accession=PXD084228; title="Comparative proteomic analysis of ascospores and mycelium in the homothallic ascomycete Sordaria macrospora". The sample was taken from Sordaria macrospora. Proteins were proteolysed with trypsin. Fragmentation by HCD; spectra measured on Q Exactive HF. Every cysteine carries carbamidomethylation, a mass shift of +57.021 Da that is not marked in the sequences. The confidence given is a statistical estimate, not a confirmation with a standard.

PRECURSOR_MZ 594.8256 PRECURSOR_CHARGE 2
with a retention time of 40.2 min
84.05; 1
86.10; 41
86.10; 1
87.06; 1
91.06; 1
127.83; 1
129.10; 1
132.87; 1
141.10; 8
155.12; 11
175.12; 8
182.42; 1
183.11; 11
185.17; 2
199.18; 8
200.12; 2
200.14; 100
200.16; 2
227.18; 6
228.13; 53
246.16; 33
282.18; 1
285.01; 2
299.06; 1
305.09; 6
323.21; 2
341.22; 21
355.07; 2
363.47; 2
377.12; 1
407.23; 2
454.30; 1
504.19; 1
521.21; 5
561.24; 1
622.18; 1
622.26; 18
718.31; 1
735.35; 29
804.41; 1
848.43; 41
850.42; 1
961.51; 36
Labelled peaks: 175.12 = y1 +R | 246.16 = y2 +A | 521.21 = y4 +CD | 622.26 = y5 +T | 735.35 = y6 +L | 848.43 = y7 +L | 961.51 = y8 +I | 228.13 = b2 +NI | 341.22 = b3 +I | 454.30 = b4 +L | 504.19 = y4-NH3 | 323.21 = b3-H2O | 87.06 = a1 | 200.14 = a2 | 199.18 = int. II-CO | 227.18 = int. II | 377.12 = int. TCD | 86.10 = imm L/I
Match: NIILLTCDAR
How sure: 0.99
Molecular formula: C50H89N15O16S | Monoisotopic mass: 1187.6332 Da | Precursor mass error: +2.9 ppm | Explained intensity: 86% | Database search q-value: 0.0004 | Stretches of unproven order: N1-I2, C7-D8